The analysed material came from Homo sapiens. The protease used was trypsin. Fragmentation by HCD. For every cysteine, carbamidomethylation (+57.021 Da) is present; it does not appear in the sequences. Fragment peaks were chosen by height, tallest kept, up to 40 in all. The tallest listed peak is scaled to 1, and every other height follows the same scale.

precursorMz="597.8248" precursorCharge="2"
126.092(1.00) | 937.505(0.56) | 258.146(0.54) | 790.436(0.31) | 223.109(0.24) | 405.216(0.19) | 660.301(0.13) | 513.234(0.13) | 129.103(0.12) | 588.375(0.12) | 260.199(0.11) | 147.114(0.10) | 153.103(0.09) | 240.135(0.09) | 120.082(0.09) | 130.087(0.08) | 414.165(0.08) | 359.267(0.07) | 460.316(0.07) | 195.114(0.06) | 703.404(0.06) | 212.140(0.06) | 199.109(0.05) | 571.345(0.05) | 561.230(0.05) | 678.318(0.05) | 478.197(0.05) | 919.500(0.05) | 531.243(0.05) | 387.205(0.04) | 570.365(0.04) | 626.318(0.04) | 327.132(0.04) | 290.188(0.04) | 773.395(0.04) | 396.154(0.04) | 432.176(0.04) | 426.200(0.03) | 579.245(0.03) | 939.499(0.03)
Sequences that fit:
1. [+42.0106]-SKFSDQTVIK | high
Modifications: acetylation on the N-terminus
Calculated monoisotopic mass: 1193.6292 Da
From protein: GTPase IMAP family member 8 (GIMAP8, Q8ND71)
Protein positions: 38-47
Precursor neutral mass: 1193.635 Da
Ions assigned: 937.505 y8 | 258.146 b2 | 790.436 y7 | 405.216 b3 | 129.103 y1-H2O | 588.375 y5 | 260.199 y2 | 147.114 y1 | 240.135 b2-H2O | 120.082 immonium F | 130.087 y1-NH3 | 359.267 y3 | 460.316 y4 | 703.404 y6 | 571.345 y5-NH3 | 478.197 int FSDQ | 919.500 y8-H2O | 387.205 b3-H2O | 570.365 y5-H2O | 432.176 int SDQT